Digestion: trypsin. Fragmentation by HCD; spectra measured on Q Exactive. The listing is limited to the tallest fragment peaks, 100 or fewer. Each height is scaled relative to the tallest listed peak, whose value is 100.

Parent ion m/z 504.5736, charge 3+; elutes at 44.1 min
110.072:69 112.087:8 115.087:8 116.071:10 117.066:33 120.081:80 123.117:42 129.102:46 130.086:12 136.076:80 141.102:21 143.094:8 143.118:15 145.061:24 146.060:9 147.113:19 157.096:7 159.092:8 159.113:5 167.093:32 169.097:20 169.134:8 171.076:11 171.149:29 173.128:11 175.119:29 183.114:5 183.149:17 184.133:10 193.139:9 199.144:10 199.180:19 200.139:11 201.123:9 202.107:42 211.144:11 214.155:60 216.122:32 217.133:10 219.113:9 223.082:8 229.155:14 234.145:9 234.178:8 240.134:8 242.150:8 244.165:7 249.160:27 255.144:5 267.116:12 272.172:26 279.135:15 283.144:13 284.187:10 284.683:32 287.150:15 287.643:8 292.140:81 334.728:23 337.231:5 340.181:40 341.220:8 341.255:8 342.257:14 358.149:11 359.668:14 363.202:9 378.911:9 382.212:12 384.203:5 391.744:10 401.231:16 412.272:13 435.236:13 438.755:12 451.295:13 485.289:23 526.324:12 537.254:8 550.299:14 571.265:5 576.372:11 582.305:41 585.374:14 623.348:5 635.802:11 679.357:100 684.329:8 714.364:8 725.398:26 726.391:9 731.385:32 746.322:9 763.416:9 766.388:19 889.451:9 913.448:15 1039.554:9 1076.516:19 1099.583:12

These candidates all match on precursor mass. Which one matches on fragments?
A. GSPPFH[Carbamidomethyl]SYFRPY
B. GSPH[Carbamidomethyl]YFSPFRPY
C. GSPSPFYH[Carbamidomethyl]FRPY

GSPH[Carbamidomethyl]YFSPFRPY, listed as B. In terms of matched b and y ions, the counts are 6 for A, 12 for B and 6 for C.

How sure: 90%
Explained peaks: 110.072 is imm H, 112.087 is imm R-NH3, 117.066 is a2, 120.081 is imm F, 136.076 is imm Y, 145.061 is b2, 279.135 is y2, 283.144 is y4-NH3 2+, 340.181 is y5 2+, 401.231 is internal PFR, 435.236 is y3, 582.305 is y4, 635.802 is y9 2+, 679.357 is y5, 684.329 is y10 2+, 746.322 is b6, 766.388 is y6, 913.448 is y7, 1076.516 is y8